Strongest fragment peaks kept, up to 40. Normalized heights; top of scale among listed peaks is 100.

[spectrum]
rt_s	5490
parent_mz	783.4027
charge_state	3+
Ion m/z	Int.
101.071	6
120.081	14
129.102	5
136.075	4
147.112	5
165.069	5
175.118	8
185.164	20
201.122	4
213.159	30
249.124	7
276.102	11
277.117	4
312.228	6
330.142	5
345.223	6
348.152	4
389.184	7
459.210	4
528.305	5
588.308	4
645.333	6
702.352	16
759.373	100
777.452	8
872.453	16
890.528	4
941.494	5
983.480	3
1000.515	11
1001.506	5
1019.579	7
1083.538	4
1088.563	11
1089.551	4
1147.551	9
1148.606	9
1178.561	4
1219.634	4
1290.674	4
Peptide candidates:
* IVVTDLEGNFIM(ox)QIGGGGGEGLR (confidence 0.99)
Mods: oxidation on M12
Theoretical neutral mass: 2347.1842 Da
Intensity explained: 77%
Cleavages seen: 14 of 22
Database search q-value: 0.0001
Neutral mass: 2347.186 Da
Labelled peaks: 101.071 imm(Q), 120.081 imm(F), 175.118 y1, 185.164 a2, 201.122 internal VT, 213.159 b2, 276.102 internal M(ox)Q, 312.228 b3, 345.223 y3, 389.184 internal IM(ox)Q, 459.210 internal TDLE, 528.305 b5, 588.308 y6, 645.333 y7, 702.352 y8, 759.373 y9, 872.453 y10, 941.494 b9, 983.480 y11-NH3, 1000.515 y11, 1088.563 b10, 1147.551 y12

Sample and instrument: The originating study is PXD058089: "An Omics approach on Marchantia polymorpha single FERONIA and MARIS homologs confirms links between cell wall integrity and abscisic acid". Origin (species): Marchantia polymorpha. Sample conditions: run type: fraction series; material: thallus with rhizoids; pooled conditions: Tak-1, Tak-2, Mpfer-1, Mpmri-1; extract: strong cation exchange fractionation; fraction: SCX fraction 7. Enzyme: trypsin. Instrument: Q Exactive Plus (fragmentation by HCD).